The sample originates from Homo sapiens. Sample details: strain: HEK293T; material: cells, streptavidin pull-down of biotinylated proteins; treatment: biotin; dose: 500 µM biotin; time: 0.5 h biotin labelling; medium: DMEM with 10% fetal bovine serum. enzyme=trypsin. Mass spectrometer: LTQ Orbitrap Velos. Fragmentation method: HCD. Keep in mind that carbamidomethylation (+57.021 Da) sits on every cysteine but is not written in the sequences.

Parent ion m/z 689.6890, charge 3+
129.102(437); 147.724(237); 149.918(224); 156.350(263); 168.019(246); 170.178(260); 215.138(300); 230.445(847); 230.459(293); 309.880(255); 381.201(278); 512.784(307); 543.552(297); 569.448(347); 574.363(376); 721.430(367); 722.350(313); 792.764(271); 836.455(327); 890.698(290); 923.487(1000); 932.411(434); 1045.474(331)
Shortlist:
- ITNEKGECIVSDFTIGRK, 0.90
PTMs: only the fixed ones
Formula: C88H147N25O30S
Theoretical neutral mass: 2066.0466 Da
Precursor error: -0.7 ppm
Residues whose order the peaks leave open: I1-T2, N3-C8, I9-V10, T14-K18
Explained peaks:
129.10	y1-18
215.14	b2
574.36	y5
721.43	y6
836.46	y7
923.49	y8
932.41	b8